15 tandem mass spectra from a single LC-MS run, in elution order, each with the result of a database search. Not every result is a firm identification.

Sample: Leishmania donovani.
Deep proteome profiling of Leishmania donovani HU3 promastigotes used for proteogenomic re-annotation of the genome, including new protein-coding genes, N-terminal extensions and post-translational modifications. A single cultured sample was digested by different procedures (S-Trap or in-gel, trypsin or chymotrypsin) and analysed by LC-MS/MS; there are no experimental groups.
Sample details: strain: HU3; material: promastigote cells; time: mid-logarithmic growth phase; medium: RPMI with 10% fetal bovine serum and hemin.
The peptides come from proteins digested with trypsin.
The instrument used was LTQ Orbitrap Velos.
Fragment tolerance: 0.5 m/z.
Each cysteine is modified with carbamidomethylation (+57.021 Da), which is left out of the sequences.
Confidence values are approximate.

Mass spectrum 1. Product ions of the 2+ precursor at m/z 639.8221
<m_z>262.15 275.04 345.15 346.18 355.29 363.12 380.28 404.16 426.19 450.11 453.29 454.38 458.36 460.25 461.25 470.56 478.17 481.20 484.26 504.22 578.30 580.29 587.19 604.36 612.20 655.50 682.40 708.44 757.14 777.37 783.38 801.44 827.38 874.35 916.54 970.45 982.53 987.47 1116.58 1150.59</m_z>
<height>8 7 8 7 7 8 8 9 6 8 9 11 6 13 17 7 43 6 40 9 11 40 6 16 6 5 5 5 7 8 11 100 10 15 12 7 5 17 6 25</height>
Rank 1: KYADPTVQNDK, 98%
Formula: C55H87N15O20; Residues the ladder does not order: P5-V7, Q8-N9, D10-K11
Peak assignments: 262.15 y2, 275.04 b2-17, 345.15 b3-18, 363.12 b3, 460.25 b4-18, 461.25 b4-17, 478.17 b4, 504.22 y4, 783.38 y7-18, 801.44 y7, 916.54 y8, 970.45 y9-17, 987.47 y9, 1150.59 y10

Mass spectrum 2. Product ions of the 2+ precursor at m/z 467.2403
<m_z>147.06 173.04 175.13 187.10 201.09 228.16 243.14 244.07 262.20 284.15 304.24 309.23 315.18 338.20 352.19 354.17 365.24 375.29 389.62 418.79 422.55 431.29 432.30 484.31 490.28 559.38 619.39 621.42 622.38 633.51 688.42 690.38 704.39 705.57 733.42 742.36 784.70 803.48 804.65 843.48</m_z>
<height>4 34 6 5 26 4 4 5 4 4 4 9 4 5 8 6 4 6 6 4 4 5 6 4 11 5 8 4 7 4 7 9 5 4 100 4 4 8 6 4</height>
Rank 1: TVNEDLSR, 95%
Formula: C37H64N12O16; Residues the ladder does not order: T1-V2
Peak assignments: 173.04 a2, 175.13 y1, 201.09 b2, 262.20 y2, 315.18 b3, 375.29 y3, 490.28 y4, 559.38 b5, 619.39 y5, 733.42 y6, 742.36 b7-17

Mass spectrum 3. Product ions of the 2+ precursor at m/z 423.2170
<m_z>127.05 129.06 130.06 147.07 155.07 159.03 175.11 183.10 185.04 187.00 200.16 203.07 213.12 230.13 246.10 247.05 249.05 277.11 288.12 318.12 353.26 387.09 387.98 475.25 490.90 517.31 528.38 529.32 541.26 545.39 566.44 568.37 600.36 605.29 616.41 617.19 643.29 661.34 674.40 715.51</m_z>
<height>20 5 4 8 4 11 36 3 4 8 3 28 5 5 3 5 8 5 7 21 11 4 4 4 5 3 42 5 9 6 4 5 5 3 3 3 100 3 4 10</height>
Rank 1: AMDPANVK, 80%
Peak assignments: 129.06 y1-18, 147.07 y1, 175.11 a2, 185.04 b2-18, 203.07 b2, 246.10 y2, 318.12 b3, 528.38 y5, 529.32 y5 isotope, 600.36 b6, 643.29 y6

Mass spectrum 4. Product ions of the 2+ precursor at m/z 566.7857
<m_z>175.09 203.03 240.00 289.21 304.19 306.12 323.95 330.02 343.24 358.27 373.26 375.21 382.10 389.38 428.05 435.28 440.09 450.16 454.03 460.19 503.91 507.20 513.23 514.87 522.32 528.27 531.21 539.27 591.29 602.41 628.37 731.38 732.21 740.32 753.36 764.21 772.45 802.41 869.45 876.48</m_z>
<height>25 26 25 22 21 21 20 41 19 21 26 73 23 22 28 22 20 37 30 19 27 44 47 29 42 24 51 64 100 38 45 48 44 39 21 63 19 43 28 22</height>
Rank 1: TTQAENIAER, 95%
Formula: C45H77N15O19; Residues the ladder does not order: N6-I7, E9-R10
Peak assignments: 175.09 y1 or a2, 203.03 b2, 304.19 y2, 358.27 y3-17, 375.21 y3, 513.23 b5-18, 531.21 b5, 602.41 y5, 731.38 y6, 740.32 b7-18, 802.41 y7

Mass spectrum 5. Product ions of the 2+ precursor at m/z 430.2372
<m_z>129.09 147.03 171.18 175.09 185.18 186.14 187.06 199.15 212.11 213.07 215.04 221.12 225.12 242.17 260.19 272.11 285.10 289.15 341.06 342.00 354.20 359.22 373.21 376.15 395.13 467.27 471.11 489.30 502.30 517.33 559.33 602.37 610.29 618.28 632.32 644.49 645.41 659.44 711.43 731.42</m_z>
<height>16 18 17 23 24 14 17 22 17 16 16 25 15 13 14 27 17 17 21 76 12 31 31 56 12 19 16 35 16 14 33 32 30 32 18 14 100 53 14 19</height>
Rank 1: QELLSNR, 98%
Formula: C35H62N12O13; Residues the ladder does not order: none
Peak assignments: 175.09 y1, 272.11 y2-17, 289.15 y2, 354.20 b3-17, 376.15 y3, 467.27 b4-17, 489.30 y4, 602.37 y5, 731.42 y6

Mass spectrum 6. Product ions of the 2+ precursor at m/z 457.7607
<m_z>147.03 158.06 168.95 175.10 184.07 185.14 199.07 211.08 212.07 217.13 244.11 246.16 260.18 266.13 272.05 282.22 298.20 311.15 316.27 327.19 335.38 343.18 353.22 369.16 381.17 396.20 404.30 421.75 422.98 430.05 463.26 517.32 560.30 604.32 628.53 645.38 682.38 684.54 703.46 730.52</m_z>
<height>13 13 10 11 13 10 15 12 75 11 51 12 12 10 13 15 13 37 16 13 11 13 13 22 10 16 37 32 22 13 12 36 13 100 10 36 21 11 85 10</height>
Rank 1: PNVSLTQR, 90%
Formula: C38H67N13O13; Residues the ladder does not order: P1-N2, T6-Q7
Peak assignments: 158.06 y1-17, 175.10 y1, 184.07 a2, 212.07 b2, 311.15 b3, 381.17 b4-17, 404.30 y3, 517.32 y4, 604.32 y5, 703.46 y6

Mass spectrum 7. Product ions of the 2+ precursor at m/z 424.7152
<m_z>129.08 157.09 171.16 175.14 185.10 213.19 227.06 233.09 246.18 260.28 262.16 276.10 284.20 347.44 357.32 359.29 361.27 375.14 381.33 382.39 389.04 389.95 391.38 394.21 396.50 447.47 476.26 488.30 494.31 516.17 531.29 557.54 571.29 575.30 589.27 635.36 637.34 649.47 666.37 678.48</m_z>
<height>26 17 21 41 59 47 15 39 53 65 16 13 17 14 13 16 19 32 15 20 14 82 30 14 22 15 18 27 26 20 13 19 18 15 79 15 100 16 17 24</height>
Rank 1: no peptide assigned

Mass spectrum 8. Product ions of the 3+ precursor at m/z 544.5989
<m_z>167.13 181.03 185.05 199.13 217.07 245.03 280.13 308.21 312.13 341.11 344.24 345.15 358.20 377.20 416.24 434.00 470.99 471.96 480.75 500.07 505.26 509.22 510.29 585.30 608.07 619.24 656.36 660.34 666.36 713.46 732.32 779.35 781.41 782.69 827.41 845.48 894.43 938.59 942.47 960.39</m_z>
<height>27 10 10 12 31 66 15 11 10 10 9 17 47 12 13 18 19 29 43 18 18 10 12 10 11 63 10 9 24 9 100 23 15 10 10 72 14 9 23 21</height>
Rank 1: ARLDAAGGDDAEESVR, 40%
Peak assignments: 341.11 b3, 344.24 y3-17, 471.96 b10^2, 510.29 b5-17, 619.24 y5, 827.41 b9, 942.47 b10

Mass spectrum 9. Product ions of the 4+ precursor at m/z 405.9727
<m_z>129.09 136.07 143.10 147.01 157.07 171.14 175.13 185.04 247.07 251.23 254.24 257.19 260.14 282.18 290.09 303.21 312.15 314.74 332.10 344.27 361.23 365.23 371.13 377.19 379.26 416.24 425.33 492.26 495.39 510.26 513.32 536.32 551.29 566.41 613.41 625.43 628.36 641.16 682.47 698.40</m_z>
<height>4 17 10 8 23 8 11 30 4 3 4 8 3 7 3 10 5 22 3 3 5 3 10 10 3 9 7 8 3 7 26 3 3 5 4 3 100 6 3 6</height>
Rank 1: AVLHCHLHDIIHR, 70%
Peak assignments: 143.10 a2, 157.07 y1-18 or y2^2, 171.14 b2, 175.13 y1, 312.15 y2, 416.24 b7^2, 425.33 y3

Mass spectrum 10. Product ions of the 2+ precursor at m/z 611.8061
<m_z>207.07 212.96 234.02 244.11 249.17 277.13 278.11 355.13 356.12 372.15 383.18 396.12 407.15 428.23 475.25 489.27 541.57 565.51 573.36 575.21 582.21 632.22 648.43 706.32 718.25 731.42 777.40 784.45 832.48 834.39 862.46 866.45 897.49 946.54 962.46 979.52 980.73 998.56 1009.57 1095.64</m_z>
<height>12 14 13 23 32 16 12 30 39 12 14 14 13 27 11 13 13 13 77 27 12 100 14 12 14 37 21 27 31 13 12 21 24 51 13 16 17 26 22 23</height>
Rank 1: unidentified

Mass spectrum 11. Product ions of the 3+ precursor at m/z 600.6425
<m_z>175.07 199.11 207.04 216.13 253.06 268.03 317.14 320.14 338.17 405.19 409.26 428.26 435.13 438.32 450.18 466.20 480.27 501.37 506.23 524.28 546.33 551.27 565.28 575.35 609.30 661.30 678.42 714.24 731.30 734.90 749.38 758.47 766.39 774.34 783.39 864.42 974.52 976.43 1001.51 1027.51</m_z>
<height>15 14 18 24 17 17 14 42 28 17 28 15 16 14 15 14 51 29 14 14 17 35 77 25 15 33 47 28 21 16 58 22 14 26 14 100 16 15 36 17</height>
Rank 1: unidentified

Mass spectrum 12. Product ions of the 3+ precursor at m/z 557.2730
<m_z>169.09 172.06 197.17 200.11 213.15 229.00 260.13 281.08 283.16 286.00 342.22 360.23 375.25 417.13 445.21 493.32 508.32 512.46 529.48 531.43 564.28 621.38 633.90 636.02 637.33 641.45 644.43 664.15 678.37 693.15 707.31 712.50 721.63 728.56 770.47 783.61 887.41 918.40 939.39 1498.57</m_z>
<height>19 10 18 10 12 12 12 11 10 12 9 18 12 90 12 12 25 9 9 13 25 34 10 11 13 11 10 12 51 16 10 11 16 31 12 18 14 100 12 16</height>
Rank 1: no peptide assigned

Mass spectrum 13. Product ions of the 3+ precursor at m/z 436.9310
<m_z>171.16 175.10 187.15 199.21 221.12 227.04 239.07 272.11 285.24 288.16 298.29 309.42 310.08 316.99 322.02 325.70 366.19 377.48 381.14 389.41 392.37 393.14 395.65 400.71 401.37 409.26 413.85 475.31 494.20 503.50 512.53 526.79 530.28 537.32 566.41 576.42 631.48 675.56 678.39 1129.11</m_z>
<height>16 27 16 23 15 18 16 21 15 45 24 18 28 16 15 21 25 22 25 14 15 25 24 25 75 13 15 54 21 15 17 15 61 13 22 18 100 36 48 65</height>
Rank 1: THAALAITELLR, 99%
Formula: C58H101N17O17; Residues the ladder does not order: T1-H2, A6-I7
Peak assignments: 175.10 y1, 221.12 b2-18, 239.07 b2, 288.16 y2, 310.08 b3, 381.14 b4, 401.37 y3, 494.20 b5, 526.79 y10-18^2, 530.28 y4, 631.48 y5, 678.39 b7

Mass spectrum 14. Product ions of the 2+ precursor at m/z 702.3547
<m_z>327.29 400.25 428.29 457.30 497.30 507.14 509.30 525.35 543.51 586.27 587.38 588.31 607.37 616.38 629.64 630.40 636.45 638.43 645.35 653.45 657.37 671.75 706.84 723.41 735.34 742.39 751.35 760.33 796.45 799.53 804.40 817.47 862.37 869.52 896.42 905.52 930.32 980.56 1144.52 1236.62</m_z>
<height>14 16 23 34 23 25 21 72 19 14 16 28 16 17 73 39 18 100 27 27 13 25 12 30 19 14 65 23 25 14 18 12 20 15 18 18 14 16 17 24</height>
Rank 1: no reliable match

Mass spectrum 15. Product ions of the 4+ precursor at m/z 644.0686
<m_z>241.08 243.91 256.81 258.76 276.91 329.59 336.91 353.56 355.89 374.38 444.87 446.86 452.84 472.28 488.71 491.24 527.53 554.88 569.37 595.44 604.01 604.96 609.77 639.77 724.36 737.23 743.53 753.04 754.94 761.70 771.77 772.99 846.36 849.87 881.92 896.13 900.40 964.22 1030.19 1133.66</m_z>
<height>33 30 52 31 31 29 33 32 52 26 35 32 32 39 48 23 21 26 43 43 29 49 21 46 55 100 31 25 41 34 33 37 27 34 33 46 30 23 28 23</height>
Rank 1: unidentified